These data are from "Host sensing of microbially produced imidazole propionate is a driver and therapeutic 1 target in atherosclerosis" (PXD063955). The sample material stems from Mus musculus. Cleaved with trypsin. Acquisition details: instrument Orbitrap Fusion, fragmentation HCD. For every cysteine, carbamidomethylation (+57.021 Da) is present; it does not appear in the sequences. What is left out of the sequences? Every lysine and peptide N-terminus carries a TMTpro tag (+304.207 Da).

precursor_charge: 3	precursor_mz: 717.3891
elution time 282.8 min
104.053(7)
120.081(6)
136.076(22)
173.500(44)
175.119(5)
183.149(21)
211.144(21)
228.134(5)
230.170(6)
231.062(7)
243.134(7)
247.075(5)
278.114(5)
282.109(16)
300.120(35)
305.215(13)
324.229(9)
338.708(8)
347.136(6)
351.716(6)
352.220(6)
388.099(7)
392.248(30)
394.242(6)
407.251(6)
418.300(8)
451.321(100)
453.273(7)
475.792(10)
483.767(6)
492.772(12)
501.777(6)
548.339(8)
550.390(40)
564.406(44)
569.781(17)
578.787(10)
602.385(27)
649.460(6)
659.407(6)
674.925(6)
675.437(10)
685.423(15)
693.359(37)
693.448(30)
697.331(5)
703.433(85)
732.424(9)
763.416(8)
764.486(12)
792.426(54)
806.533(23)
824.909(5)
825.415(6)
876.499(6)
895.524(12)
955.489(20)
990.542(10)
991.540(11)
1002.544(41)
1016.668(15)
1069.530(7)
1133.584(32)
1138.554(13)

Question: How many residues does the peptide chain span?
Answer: Number of residues: 13.

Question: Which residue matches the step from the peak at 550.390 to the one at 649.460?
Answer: The spacing of 99.070 matches valine (V), whose residue mass is 99.068.

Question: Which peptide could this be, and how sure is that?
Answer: ICDVYNSVMDVVK - near certain

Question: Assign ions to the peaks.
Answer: 451.321 [y1], 792.426 [b4], 550.390 [y2], 693.359 [b3], 136.076 [imm. Y], 955.489 [b5], 1138.554 [b7-H2O], 305.215 [whole tag], 764.486 [y4], 895.524 [y5], 418.300 [b1], 1069.530 [b6], 104.053 [imm. M], 649.460 [y3]
Probable second peptide in the scan: SPLTPSDMPLLELK, 3+, precursor 717.09. Ions: 564.406 [y2], 602.385 [b3], 693.448 [y3], 703.433 [b4], 806.533 [y4], 1002.544 [b7], 1016.668 [y6], 1133.584 [b8]